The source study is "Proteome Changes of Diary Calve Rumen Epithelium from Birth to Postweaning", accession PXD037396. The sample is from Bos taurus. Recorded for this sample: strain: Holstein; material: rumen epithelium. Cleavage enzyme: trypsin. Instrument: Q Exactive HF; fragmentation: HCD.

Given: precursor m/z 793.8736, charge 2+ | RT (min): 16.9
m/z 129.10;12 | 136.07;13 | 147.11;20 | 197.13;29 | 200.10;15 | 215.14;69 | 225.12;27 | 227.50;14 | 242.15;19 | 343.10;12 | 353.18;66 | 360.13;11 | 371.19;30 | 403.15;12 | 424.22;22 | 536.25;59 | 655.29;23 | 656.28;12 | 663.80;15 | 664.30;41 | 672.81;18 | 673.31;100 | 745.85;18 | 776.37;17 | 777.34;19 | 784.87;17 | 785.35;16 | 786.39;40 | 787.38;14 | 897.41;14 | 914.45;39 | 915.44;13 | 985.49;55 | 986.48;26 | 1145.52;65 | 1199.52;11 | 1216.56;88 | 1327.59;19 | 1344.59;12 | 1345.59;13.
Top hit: ELQAC[+57.0215]AQLHGNSMK, probability 0.99
Calculated monoisotopic mass: 1585.7341 Da
Mass error: -0.9 ppm
Matched intensity: 83%
Cleavages seen: 10 of 13
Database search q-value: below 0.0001
Protein match: Keratin, type II cytoskeletal 78 (KRT78, A6QNX5)
Taxon: Bos taurus
Neutral mass: 1585.733 Da
Stretches of unproven order: E1-L2, G10-S12
Marked peaks: 147.11: y1 | 536.25: y5 | 786.39: y7 | 985.49: y9 | 1145.52: y10 | 1216.56: y11 | 1344.59: y12 | 672.81: y12^2 | 371.19: b3 | 673.31: b6 | 914.45: b8 | 655.29: b12^2 | 129.10: y1-H2O | 1199.52: y11-NH3 | 1327.59: y12-NH3 | 663.80: y12-H2O^2 | 664.30: y12-NH3^2 | 225.12: b2-H2O | 353.18: b3-H2O | 424.22: b4-H2O | 656.28: b6-NH3 | 897.41: b8-NH3 | 215.14: a2 | 784.87: precursor-H2O^2 | 785.35: precursor-NH3^2 | 200.10: int(QA) | 242.15: int(LQ) | 1345.59: y12 iso1